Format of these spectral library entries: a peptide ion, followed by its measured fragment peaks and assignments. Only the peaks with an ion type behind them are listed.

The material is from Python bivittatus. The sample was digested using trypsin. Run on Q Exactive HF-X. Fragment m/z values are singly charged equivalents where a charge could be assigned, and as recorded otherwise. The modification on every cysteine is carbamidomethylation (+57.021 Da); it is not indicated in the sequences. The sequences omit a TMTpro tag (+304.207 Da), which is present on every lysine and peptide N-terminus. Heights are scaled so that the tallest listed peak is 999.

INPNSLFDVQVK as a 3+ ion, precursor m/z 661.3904
451.320 (999) y1
812.458 (936) b5-18
532.341 (883) b2
830.468 (826) b5
550.388 (622) y2
678.447 (336) y3
743.436 (293) b4
418.298 (267) b1
1205.648 (234) b8
120.081 (232) imm(F)
943.553 (222) b6
925.540 (160) b6-18
281.124 (122) int PNS-18
892.541 (117) y5
212.103 (101) int NP
777.515 (98) y4
263.102 (88) int FD
1039.610 (86) y6
228.134 (82) int VQ
376.186 (78) int LFD
187.108 (75) int DV-28
305.214 (70) intact tag
1188.624 (69) b8-17
183.113 (65) int SL-18
390.303 (62) a1
299.135 (58) int PNS
915.558 (53) a6
674.314 (53) int PNSLFD
1090.620 (49) b7
715.441 (42) a4
802.473 (42) a5
173.128 (42) int SL-28
926.527 (41) b6-17
201.123 (41) int SL
215.102 (36) int DV
1304.714 (29) b9
343.161 (27) int DVQ
875.516 (27) y5-17
200.139 (27) int VQ-28
504.346 (27) a2
463.218 (27) int SLFD
235.108 (25) int FD-28
226.163 (25) y1^2
362.170 (24) int FDV
Match probability: 0.99

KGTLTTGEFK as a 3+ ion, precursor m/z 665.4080
1994.211 (999) p
451.320 (383) y1
1396.829 (283) b8
598.389 (258) y2
784.453 (251) y4
1008.670 (222) b4
895.586 (220) b3
305.214 (205) intact tag
885.500 (188) y5
1109.717 (182) b5
986.549 (177) y6
1257.701 (156) y9
737.517 (153) b1
1267.789 (125) b7
980.674 (113) a4
1210.766 (100) b6
1543.901 (85) b9
1099.636 (74) y7
867.590 (73) a3
727.431 (70) y3
1368.834 (61) a8
1515.897 (47) a9
1081.723 (45) a5
Match probability: 0.99